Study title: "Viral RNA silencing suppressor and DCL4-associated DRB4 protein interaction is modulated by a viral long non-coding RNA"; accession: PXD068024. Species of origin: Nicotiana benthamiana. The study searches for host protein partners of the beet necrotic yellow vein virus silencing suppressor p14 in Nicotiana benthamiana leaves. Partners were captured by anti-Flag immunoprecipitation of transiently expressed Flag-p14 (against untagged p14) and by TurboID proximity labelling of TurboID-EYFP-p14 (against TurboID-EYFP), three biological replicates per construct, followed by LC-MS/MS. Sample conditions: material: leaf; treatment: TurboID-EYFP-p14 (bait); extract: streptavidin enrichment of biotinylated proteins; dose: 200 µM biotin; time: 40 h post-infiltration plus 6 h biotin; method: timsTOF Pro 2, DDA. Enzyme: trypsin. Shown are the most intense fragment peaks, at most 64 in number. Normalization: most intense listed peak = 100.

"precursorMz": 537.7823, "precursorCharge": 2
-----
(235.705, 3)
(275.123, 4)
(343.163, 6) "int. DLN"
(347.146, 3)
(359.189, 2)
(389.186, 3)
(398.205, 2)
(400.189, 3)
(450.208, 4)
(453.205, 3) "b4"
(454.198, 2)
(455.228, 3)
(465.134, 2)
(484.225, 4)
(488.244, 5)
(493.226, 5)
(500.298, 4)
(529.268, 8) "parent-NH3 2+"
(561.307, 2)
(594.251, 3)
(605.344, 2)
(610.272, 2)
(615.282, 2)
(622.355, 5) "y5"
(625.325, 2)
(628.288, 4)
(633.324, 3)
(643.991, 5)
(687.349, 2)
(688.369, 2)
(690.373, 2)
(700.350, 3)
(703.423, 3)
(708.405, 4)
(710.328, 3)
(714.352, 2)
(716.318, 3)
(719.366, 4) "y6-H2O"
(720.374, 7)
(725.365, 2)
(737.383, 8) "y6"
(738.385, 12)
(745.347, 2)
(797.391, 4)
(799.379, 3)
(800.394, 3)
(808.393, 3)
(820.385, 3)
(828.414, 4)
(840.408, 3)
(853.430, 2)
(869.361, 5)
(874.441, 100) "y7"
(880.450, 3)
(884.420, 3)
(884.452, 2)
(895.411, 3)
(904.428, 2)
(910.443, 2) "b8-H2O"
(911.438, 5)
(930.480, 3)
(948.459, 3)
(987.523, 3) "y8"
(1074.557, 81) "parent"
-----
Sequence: SLHDLNFTK (90%)
Mods: none | Chemical formula: C48H75N13O15 | Calculated monoisotopic mass: 1073.5506 Da | Explained intensity: 55% | Bonds covered: 4 of 8 | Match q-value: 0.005 | Measured neutral mass: 1073.550 Da | Stretches of unproven order: L5-K9